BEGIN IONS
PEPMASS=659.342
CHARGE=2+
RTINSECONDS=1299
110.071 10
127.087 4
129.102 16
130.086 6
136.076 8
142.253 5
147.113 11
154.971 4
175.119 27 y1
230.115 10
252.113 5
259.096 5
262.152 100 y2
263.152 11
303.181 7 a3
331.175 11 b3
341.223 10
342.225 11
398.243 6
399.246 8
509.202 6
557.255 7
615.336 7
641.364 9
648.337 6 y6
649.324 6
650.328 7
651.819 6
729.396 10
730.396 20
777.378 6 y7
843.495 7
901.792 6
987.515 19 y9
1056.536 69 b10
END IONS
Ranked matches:
* SSRPLEASIDSR (fairly confident, 90%)
PTMs: none
Chemical formula: C53H92N18O21
Intensity explained: 53%
Bonds covered: 5 of 11
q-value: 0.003
Protein match: Serine-arginine repetitive matrix 2/3/4, isoform F (Srrm234, A8JNI2)

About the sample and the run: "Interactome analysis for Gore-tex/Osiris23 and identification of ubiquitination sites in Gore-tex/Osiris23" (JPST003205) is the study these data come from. Biological source: Drosophila melanogaster. Experimental condition: strain: Schneider 2 (S2) cells; material: cultured cells; medium: Sf-900II serum-free medium. Digest: trypsin.